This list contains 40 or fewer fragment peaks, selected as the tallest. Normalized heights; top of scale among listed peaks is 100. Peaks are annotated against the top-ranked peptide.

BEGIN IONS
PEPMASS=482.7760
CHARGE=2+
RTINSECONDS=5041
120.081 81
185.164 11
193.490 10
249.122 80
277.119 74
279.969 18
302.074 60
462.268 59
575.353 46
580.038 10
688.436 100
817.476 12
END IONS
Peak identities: 462.27: y4; 575.35: y5; 688.44: y6; 817.48: y7; 277.12: b2; 249.12: a2; 120.08: imm. F
ID: FELISSLR
Reliability: high
PTMs: none | Elemental formula: C44H73N11O13 | From protein: HTH rpiR-type domain-containing protein (BSQ49_09580, A0A3S6QRQ2) | Location: 68-75 | Organism: Liquorilactobacillus hordei | Precursor neutral mass: 963.537 Da | Stretches of unproven order: S5-R8

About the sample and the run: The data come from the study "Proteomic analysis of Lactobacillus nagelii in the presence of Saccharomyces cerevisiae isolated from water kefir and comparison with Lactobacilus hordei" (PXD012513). Recorded for this sample: organism: Liquorilactobacillus hordei; strain: TMW 1.1822; material: whole culture cells; treatment: none (single culture); time: 10 hour; medium: water kefir medium. The protease here was trypsin. The peptide ions were fragmented by HCD; the mass spectrometer was Q Exactive HF.